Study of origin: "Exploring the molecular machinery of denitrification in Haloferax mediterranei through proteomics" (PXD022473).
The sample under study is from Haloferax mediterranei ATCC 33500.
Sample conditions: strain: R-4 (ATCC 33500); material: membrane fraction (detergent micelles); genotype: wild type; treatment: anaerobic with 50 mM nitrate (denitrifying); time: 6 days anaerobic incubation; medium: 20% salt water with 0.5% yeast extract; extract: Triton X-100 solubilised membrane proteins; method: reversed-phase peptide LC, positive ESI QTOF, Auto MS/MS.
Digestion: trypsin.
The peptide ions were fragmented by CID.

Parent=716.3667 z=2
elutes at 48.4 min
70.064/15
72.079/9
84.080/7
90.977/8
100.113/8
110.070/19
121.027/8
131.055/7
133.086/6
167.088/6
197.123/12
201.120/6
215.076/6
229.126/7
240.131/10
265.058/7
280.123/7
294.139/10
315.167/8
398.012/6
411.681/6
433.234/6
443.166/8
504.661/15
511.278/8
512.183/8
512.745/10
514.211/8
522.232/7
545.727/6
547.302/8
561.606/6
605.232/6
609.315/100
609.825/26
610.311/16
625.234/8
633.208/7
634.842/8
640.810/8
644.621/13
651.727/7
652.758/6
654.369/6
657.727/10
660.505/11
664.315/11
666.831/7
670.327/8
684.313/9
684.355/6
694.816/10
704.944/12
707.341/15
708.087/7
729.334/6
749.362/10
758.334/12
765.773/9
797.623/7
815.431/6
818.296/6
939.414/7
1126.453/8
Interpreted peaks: imm. P (70.064) | imm. V (72.079) | imm. K-NH3 (84.080) | b3-H2O+ (294.139) | y3-H2O+ (315.167) | y5+ (547.302) | y12++ (609.315) | y13++ (666.831) | b7+ (729.334)
Candidate: VDPM(ox)GNVVGTIEGK, probability 90%
Share of listed intensity explained: 26%
Backbone bonds with an ion: 4 of 13
Measured neutral mass: 1430.719 Da